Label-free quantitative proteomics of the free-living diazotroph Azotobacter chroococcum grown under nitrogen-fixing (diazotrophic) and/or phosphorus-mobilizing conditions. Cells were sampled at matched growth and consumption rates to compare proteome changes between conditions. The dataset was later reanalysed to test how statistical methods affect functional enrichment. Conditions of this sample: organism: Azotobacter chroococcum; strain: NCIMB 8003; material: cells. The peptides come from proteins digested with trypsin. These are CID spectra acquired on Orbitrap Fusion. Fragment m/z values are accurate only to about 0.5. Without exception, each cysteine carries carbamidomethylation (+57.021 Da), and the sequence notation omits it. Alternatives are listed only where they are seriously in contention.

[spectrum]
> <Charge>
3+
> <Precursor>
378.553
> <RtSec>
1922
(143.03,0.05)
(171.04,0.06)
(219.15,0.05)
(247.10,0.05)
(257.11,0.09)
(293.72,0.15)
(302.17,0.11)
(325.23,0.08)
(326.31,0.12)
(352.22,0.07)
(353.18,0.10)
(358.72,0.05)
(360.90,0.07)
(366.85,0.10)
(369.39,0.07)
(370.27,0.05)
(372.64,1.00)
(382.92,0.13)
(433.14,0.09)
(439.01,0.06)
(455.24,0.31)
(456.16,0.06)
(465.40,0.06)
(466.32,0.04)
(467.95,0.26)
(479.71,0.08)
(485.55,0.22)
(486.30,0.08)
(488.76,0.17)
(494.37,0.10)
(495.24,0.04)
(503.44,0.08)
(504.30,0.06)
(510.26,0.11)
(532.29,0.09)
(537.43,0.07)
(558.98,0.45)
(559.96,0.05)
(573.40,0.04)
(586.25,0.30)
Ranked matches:
1) QAGLLFKNDK (high, 99%)
Elemental formula: C51H84N14O15
Calculated mass: 1132.6241 Da
Bonds covered: 5 of 9
Residues the ladder does not order: F6-K10
Fragment ions: 326.31 = y(5)++; 382.92 = y(6)++; 467.95 = y(8)++; 503.44 = y(9)++; 257.11 = b(3); 352.22 = b(4)-H2O; 353.18 = b(4)-NH3; 485.55 = b(9)-H2O++; 494.37 = b(9)++ or y(9)-H2O++; 372.64 = parent-H2O+++